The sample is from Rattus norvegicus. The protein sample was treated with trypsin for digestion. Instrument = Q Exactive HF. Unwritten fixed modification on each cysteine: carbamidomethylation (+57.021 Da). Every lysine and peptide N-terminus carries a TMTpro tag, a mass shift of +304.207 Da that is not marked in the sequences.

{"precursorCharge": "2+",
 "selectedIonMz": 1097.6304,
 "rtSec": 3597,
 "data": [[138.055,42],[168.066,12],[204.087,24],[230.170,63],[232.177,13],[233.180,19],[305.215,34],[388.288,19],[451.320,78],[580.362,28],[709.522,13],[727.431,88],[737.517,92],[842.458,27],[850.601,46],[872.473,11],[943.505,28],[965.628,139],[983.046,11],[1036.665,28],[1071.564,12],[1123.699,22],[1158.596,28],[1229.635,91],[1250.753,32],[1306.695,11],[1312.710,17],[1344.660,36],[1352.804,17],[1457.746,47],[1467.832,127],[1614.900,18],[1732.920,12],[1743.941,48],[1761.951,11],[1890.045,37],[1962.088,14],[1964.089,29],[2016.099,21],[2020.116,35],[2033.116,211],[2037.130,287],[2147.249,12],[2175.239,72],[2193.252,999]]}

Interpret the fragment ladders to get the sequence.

For precursor m/z 1097.6304 and charge 2+: neutral mass 2193.246 Da.

y ions in order from the C-terminus, measured from water plus a proton (19.018):
y1 451.320: +432.302 = K(+304.21)
y2 580.362: +129.042 = E
y3 727.431: +147.069 = F
y4 842.458: +115.027 = D
y5 943.505: +101.047 = T
y6 1071.564: +128.059 = Q
y7 1158.596: +87.032 = S
y8 1229.635: +71.039 = A
y9 1344.660: +115.025 = D
y10 1457.746: +113.086 = L/I
From the last y ion to the intact peptide (MH+): 736.51 = K(+304.21) with the terminal +304.21

b series, read from the N-terminus, starting from a proton (1.007):
b1 737.517: +736.510 = K(+304.21) with the terminal +304.21
b2 850.601: +113.084 = L/I
b3 965.628: +115.027 = D
b4 1036.665: +71.037 = A
b5 1123.699: +87.034 = S
b7 1352.804: +229.105 = possibly Q + T
b8 1467.832: +115.028 = D
b9 1614.900: +147.068 = F
b10 1743.941: +129.041 = E
Final b -> MH+ less water: 432.30 = K(+304.21)

Peptide matched to the spectrum: KIDASQTDFEK, computed mass 2193.246 Da. Caveat: nothing in these steps tells L from I.

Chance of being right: 99%
Peak assignments: whole tag = 305.215 | y1 = 451.320 | y2 = 580.362 | a1 = 709.522 | y3 = 727.431 | b1 = 737.517 | y4 = 842.458 | b2 = 850.601 | b10(2+) = 872.473 | y5 = 943.505 | b3 = 965.628 | b4 = 1036.665 | y6 = 1071.564 | b5 = 1123.699 | y7 = 1158.596 | y8 = 1229.635 | y9 = 1344.660 | b7 = 1352.804 | y10 = 1457.746 | b8 = 1467.832 | b9 = 1614.900 | b10 = 1743.941